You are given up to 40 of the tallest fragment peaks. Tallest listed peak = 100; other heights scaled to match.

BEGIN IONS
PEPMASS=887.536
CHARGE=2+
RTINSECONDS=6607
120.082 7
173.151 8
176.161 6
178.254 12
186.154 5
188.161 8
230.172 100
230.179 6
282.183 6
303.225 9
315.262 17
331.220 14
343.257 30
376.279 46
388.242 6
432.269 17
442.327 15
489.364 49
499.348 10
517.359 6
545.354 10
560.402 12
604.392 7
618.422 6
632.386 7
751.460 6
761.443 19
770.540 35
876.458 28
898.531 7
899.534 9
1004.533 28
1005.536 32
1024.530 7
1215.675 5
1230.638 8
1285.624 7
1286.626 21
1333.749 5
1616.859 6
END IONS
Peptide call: [TMT6plex]-LVGFDQDPLAIK[TMT6plex] (confident)
Molecular formula: C77[13C]8H138N16[15N]2O22 | Theoretical neutral mass: 1773.0442 Da | Share of listed intensity explained: 63% | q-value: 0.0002 | Observed mass: 1773.057 Da
Labelled peaks: 120.08 = immonium F, 230.17 = intact tag, 282.18 = int(PLA), 315.26 = a1, 343.26 = b1, 376.28 = y1, 442.33 = b2, 489.36 = y2, 499.35 = b3, 560.40 = y3, 761.44 = b5, 770.54 = y5, 1004.53 = b7, 1005.54 = b7 M+1

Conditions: The sample derives from Desulfitobacterium hafniense DCB-2. Sample details: strain: DCB-2; material: cells; extract: OFF-Gel peptide fraction; fraction: 01. Protein cleavage by trypsin. Acquisition details: instrument Orbitrap Fusion Lumos, fragmentation HCD.